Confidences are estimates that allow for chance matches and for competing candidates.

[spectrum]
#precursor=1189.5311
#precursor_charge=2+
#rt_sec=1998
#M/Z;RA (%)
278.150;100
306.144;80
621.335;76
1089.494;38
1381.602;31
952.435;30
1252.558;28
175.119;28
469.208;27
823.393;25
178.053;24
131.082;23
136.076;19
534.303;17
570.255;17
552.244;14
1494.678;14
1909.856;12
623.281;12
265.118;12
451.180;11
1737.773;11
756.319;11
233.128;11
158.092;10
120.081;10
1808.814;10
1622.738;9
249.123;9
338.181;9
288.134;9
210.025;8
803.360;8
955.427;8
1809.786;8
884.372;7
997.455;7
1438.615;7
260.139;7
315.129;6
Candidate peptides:
#1 (+57.02)-TFYTADQIEYHESDSPVYR - 0.75
Annotated peaks: 120.081 (F immonium) | 131.082 (a1+) | 136.076 (Y immonium) | 158.092 (y1-NH3+) | 175.119 (y1+) | 265.118 (int(YT)) | 278.150 (a2+) | 288.134 (b2-H2O+) | 306.144 (b2+) | 315.129 (int(ADQ)) | 338.181 (y2+) | 451.180 (int(YTAD)) | 469.208 (b3+) | 534.303 (y4+) | 552.244 (b4-H2O+) | 570.255 (b4+) | 621.335 (y5+) | 623.281 (b5-H2O+) | 756.319 (b6+) | 803.360 (y13-NH3++) | 823.393 (y7+) | 884.372 (b7+) | 952.435 (y8+) | 955.427 (y16++) | 997.455 (b8+) | 1089.494 (y9+) | 1252.558 (y10+) | 1381.602 (y11+) | 1494.678 (y12+) | 1622.738 (y13+) | 1737.773 (y14+) | 1808.814 (y15+) | 1909.856 (y16+)

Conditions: Sample organism: Macrostomum lignano. Recorded for this sample: strain: DV1; material: adhesive footprints. Peptides were generated by digestion with trypsin. The measurements used Q Exactive as the mass spectrometer and HCD for fragmentation.